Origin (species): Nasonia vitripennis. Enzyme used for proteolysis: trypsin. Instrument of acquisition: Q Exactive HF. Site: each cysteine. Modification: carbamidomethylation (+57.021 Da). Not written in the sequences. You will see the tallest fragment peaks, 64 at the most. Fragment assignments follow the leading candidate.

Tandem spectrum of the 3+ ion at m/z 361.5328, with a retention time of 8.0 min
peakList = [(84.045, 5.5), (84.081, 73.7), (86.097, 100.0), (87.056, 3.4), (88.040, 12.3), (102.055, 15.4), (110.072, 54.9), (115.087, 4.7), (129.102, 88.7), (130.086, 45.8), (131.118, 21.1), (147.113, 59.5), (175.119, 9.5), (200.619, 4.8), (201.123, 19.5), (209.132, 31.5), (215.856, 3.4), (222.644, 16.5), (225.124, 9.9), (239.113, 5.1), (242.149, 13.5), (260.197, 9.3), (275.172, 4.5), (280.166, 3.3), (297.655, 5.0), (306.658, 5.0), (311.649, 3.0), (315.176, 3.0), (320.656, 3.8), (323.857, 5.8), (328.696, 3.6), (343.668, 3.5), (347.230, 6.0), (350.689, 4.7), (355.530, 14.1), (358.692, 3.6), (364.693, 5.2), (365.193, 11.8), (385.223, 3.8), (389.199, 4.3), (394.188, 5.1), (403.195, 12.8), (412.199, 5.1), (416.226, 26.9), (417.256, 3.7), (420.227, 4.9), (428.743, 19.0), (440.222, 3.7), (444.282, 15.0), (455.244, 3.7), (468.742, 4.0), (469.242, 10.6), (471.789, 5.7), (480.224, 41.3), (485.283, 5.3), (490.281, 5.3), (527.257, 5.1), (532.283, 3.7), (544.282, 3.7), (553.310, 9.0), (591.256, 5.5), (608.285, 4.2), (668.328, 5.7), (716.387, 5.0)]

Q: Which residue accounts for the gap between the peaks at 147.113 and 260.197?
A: They sit 113.084 apart, and that matches leucine or isoleucine (L/I) (residue mass 113.084).

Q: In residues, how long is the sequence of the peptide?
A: Its length is 9 residues.

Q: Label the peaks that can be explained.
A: [(147.113, "y1"), (260.197, "y2"), (490.281, "y4"), (716.387, "y6"), (358.692, "y6²⁺"), (239.113, "b2"), (412.199, "b7²⁺"), (468.742, "b8²⁺"), (129.102, "y1-H2O"), (130.086, "y1-NH3"), (403.195, "b7-H2O²⁺"), (355.530, "prec-H2O³⁺"), (84.045, "E-H2O immonium"), (84.081, "K-NH3 immonium"), (86.097, "L/I immonium"), (102.055, "E immonium"), (110.072, "H immonium")]

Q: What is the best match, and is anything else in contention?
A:
1. HTKPEETLK, 95%